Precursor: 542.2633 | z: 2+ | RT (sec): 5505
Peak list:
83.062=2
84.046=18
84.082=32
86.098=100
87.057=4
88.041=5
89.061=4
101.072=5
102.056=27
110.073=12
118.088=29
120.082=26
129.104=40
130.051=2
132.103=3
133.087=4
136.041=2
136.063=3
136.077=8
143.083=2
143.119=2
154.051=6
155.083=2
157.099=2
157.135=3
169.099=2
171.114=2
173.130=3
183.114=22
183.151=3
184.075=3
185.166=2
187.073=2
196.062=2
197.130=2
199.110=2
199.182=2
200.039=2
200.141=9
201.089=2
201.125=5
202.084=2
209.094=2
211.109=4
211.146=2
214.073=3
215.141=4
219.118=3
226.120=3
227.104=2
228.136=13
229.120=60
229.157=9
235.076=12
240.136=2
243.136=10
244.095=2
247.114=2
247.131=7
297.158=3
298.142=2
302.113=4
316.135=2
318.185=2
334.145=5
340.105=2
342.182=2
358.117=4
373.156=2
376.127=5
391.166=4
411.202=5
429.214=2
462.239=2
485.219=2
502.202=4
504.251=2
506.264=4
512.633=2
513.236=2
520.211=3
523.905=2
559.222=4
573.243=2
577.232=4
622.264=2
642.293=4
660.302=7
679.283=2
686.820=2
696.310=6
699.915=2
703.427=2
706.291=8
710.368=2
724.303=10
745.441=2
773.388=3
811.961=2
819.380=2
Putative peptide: SM[Oxidation]VGEGFIEV
ID confidence: 99%
Molecular formula: C47H74N10O17S | Monoisotopic mass: 1082.4954 Da | Backbone bonds with an ion: 8 of 9 | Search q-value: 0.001 | Taxon: Homo sapiens | Observed mass: 1082.512 Da | Order taken from the database: S1-M2
Annotated peaks: 84.046 [imm(E-H2O)]; 86.098 [imm(L/I)]; 102.056 [imm(E)]; 118.088 [y1+]; 120.082 [imm(F)]; 129.104 [VG-CO internal]; 157.099 [VG internal]; 187.073 [GE internal]; 215.141 [IE-CO internal]; 219.118 [M[Oxidation]V-CO internal]; 229.120 [y2-H2O+]; 235.076 [b2+]; 243.136 [IE internal]; 244.095 [GEG internal]; 247.114 [M[Oxidation]V internal]; 247.131 [y2+]; 316.135 [b3-H2O+]; 318.185 [GFI internal]; 334.145 [b3+]; 373.156 [b4-H2O+]; 391.166 [b4+]; 502.202 [b5-H2O+]; 513.236 [b6-CH4SO+]; 520.211 [b5+]; 559.222 [b6-H2O+]; 577.232 [b6+]; 660.302 [b7-CH4SO+]; 696.310 [a7+]; 706.291 [b7-H2O+]; 724.303 [b7+]; 773.388 [b8-CH4SO+]; 819.380 [b8-H2O+]

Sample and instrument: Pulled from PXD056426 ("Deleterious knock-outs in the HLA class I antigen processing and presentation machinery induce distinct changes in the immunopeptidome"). The specimen is from Homo sapiens. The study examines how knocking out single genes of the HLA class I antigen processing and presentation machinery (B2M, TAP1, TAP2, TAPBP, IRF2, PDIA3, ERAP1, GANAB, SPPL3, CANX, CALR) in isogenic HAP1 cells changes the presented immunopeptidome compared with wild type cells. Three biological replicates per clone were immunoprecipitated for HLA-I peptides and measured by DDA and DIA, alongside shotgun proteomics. Recorded for this sample: strain: HAP1; material: cultured cells; extract: HLA class I immunopeptides (W6/32 immunoprecipitation). Digestion enzyme: none used. Measured on Q Exactive HF (HCD).